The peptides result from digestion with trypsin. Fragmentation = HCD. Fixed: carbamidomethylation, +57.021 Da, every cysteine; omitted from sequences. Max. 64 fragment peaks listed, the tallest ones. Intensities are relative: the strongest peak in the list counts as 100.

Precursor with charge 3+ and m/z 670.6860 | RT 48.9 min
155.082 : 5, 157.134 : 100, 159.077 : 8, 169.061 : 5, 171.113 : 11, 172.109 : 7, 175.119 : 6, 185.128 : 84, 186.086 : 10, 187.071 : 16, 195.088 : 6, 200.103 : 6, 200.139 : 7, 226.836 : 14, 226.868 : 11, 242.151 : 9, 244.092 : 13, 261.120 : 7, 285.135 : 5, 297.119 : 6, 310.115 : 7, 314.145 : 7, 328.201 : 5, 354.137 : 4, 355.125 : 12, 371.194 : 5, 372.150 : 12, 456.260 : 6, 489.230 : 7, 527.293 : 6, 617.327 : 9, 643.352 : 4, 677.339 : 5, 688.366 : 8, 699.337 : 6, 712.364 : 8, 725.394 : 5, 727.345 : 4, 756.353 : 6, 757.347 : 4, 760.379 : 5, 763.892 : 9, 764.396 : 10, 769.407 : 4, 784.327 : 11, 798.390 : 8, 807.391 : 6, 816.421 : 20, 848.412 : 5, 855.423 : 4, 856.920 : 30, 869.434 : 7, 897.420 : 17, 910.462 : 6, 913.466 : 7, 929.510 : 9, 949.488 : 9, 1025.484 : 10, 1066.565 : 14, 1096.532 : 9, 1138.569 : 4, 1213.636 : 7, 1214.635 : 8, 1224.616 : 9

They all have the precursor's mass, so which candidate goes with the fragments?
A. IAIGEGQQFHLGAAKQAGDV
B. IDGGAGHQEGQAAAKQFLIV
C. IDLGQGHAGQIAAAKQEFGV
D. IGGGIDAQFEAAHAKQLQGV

A, i.e. IAIGEGQQFHLGAAKQAGDV.

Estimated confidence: 0.99
Fragment annotation:
157.13  a_2
185.13  b_2
856.92  y_17(2+)
816.42  y_9
187.07  internal-GE
1066.57  y_11
244.09  internal-GEG
372.15  internal-GEGQ
171.11  internal-IG
186.09  internal-GQ
764.40  y_15(2+) isotope
617.33  y_6
763.89  y_15(2+)
929.51  y_10
242.15  internal-AIG
159.08  internal-GE-28
688.37  y_7
1214.64  y_12 isotope
913.47  y_18(2+)
172.11  internal-QA-28
200.14  internal-AK
489.23  y_5
1213.64  y_12
314.15  internal-GQQ
456.26  y_10-18(2+)
200.10  internal-QA
371.19  y_8-18(2+)
285.14  internal-FH
169.06  internal-GE-18
328.20  internal-AKQ
848.41  y_17-17(2+)